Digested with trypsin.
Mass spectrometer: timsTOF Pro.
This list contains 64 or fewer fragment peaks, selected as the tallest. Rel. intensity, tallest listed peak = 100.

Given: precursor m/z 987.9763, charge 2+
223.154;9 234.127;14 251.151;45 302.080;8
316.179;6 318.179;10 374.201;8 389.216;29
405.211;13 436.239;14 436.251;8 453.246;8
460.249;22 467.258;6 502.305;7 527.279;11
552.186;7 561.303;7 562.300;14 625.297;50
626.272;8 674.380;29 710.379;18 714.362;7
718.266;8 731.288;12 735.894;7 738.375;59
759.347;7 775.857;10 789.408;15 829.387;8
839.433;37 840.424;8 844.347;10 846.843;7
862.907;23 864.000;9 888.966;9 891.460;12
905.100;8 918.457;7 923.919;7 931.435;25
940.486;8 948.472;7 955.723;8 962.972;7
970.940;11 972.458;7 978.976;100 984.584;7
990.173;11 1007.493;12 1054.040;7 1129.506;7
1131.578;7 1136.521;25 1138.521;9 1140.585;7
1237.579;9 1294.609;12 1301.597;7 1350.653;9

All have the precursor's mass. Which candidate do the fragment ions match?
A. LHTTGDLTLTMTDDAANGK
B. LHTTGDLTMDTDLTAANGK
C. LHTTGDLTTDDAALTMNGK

LHTTGDLTMDTDLTAANGK, listed as B.

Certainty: confident
Peak identities: 318.179 (y3); 389.216 (y4); 460.249 (y5); 561.303 (y6); 674.380 (y7); 789.408 (y8); 1136.521 (y11); 1237.579 (y12); 1350.653 (y13); 862.907 (y17^2+); 931.435 (y18^2+); 251.151 (b2); 453.246 (b4); 625.297 (b6); 738.375 (b7); 839.433 (b8); 829.387 (b16^2+); 223.154 (a2); 978.976 (precursor-H2O^2+)